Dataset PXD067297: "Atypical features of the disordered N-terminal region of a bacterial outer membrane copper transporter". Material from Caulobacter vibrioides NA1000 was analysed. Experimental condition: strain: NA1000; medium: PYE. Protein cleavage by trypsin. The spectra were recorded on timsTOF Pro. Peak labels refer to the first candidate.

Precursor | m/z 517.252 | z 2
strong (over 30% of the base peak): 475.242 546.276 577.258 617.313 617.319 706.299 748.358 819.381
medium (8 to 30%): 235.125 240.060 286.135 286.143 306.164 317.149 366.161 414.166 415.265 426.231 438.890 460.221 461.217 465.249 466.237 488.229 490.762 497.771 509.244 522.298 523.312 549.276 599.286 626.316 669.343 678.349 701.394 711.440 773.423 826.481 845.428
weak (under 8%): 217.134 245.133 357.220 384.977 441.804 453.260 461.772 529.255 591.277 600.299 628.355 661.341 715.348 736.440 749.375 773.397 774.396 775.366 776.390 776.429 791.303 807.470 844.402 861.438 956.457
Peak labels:
- 475.242: y3
- 546.276: y4
- 617.313: y5
- 748.358: y6
- 861.438: y7
- 286.143: b3
- 529.255: y4-NH3
- 600.299: y5-NH3
- 366.161: y6-NH3^2+
- 844.402: y7-NH3
Assignment: GDLMAAYHR
Confidence: fairly confident
Elemental formula: C44H68N14O13S; Calculated monoisotopic mass: 1032.4811 Da; Intensity explained: 29%; Cleavages seen: 5 of 8; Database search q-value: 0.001; Protein match: Proline iminopeptidase (CCNA_01285, A0A0H3C7R9); Position in protein: 186-194; Stretches of unproven order: G1-D2, Y7-R9